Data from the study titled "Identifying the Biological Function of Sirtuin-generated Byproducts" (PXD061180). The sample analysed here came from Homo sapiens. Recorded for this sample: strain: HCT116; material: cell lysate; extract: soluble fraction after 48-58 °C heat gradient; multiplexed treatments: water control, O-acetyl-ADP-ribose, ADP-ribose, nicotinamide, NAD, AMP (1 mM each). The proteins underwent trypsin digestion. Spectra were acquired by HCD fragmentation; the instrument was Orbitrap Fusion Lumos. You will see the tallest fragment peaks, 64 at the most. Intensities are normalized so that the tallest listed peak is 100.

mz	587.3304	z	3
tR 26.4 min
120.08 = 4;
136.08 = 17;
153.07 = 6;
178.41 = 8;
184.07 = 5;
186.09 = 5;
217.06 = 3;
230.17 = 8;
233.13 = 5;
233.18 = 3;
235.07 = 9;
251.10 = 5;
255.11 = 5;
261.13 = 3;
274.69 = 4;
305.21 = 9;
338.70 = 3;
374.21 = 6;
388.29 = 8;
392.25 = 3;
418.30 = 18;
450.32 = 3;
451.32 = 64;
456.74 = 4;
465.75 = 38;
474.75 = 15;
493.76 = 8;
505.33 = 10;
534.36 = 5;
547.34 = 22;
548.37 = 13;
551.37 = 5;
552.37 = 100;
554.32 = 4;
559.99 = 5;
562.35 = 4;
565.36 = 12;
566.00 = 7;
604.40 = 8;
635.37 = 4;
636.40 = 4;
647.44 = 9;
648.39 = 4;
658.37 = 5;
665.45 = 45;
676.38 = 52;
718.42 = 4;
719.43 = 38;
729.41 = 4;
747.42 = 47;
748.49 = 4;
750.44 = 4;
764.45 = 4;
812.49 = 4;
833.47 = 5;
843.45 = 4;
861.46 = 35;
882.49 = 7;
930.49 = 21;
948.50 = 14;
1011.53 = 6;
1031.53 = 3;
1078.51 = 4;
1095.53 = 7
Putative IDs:
1) (+304.21)-LEEANSM(+15.99)LTK(+304.21) | 99%
PTMs: a TMTpro tag on the N-terminus, oxidation on M7 and a TMTpro tag on K10; Theoretical neutral mass: 1758.9683 Da; Mass error: +0.6 ppm; Explained intensity: 70%; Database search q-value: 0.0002; From protein: Rho-associated protein kinase 1 (ROCK1, Q13464); Organism: Homo sapiens; Neutral mass: 1758.969 Da; Order not fixed by the main ion series: none
Peak annotations:
y2: 552.37
y1: 451.32
b3: 676.38
b4: 747.42
y3: 665.45
a4: 719.43
b5: 861.46
b2: 547.34
b6-H2O: 930.49
b1: 418.30
b6: 948.50
intact tag: 305.21
int SM(+15.99): 235.07
y3-H2O: 647.44
y5-NH3: 882.49
parent-CH4SO 3+: 566.00
b7: 1095.53
int M(+15.99)L-CO: 233.13
int AN: 186.09
b3-H2O: 658.37
y2-H2O: 534.36
a5: 833.47
y4-CH4SO: 748.49
b5-H2O: 843.45
y4: 812.49
b7-NH3: 1078.51
a3: 648.39
b4-H2O: 729.41
int M(+15.99)L: 261.13
b7-CH4SO: 1031.53
int SM(+15.99)-H2O: 217.06